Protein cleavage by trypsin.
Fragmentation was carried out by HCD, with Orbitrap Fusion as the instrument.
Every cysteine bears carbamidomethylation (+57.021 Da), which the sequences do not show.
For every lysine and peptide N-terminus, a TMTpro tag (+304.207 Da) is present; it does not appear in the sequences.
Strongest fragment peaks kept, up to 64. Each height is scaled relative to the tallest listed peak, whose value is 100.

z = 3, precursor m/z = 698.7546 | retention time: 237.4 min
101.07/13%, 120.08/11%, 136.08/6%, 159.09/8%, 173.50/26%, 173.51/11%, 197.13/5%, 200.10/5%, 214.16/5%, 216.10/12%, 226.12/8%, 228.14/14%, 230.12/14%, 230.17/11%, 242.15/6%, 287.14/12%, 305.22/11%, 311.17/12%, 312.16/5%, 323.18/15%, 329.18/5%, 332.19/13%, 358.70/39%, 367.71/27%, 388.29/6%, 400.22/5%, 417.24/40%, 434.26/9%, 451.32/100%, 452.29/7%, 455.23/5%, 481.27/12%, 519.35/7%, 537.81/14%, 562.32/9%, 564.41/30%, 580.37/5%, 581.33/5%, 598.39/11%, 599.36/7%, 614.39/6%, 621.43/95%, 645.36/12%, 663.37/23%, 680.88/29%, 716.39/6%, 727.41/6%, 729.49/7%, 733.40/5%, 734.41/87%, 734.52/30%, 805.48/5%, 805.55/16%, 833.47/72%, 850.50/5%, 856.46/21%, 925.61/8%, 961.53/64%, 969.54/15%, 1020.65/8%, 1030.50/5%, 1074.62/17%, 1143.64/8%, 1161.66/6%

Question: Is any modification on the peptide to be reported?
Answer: No, there is none to report.

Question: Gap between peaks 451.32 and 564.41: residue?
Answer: The difference is 113.09, which corresponds to leucine or isoleucine (L/I), residue mass 113.08.

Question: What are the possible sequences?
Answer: EQTAVQISQALGLK
Conf.: very high

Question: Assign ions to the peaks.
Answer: {"451.32": "y1", "564.41": "y2", "621.43": "y3", "734.52": "y4", "805.55": "y5", "1020.65": "y7", "434.26": "b1", "562.32": "b2", "663.37": "b3", "734.41": "b4", "833.47": "b5", "961.53": "b6", "1074.62": "b7", "1161.66": "b8", "645.36": "b3-18", "716.39": "b4-18", "1143.64": "b8-18", "805.48": "a5", "200.10": "QA internal", "214.16": "QI-28 internal", "216.10": "SQ internal", "228.14": "VQ internal", "230.12": "QT internal", "242.15": "QI internal", "287.14": "SQA internal", "311.17": "QIS-18 internal", "329.18": "QIS internal", "400.22": "QTAV internal", "101.07": "immonium Q", "305.22": "whole tag"}

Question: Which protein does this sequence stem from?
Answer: R86 (Serpinb9b, Q9DAV6), residues 48 to 61.